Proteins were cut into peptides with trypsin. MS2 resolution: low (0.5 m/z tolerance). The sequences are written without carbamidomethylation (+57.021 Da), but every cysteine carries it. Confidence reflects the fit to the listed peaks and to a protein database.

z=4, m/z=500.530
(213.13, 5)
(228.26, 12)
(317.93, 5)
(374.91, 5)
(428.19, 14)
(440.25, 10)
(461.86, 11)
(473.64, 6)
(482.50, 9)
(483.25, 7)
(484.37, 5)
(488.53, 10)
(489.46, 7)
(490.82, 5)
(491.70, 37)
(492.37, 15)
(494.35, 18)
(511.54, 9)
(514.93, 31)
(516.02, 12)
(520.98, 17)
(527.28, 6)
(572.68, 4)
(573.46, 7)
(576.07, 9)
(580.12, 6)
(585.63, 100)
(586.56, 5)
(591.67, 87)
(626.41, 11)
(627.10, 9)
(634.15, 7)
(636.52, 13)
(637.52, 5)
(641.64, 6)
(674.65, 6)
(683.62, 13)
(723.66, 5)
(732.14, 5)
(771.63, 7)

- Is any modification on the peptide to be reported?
  Modifications to report: none.

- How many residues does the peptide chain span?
  A total of 18 residues.

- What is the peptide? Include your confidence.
  1) VKPDPPNTEGQLHNVLLK | very high, 99%

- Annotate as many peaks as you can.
  y16 3+ = 591.67, y14 3+ = 520.98, y12 2+ = 683.62, b2 = 228.26, y11 2+ = 626.41, b4 = 440.25, y13 3+ = 488.53, y9 2+ = 511.54, y10 2+ = 576.07, b6 2+ = 317.93, b7 2+ = 374.91, y13 2+ = 732.14

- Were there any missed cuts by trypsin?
  None.

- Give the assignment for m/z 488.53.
  m/z 488.53 corresponds to y13 3+, i.e. the last 13 residues (PNTEGQLHNVLLK), charge 3+.

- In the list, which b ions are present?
  b2, b4, b6 and b7.